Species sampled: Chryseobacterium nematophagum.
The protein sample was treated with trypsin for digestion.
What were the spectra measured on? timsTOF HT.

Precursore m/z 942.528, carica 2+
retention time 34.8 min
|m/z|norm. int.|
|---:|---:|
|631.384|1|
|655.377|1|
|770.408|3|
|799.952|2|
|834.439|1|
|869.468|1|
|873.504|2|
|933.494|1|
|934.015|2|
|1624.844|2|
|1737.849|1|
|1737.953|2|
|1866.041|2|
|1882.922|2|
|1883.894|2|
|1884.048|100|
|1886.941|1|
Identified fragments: 631.384 -> y5, 873.504 -> y7, 799.952 -> y13++, 655.377 -> b6, 770.408 -> b7, 1624.844 -> b14, 1737.953 -> b15, 869.468 -> b15++, 934.015 -> parent-NH3++, 1884.048 -> parent
Sequence: LGDKQIDQLIEKQDIK (tentative, 45%); alternatively LGDKQLDQLIEKQDIK (tentative, 45%)
Mass alone cannot separate the I and L versions.
Neutral mass: 1883.041 Da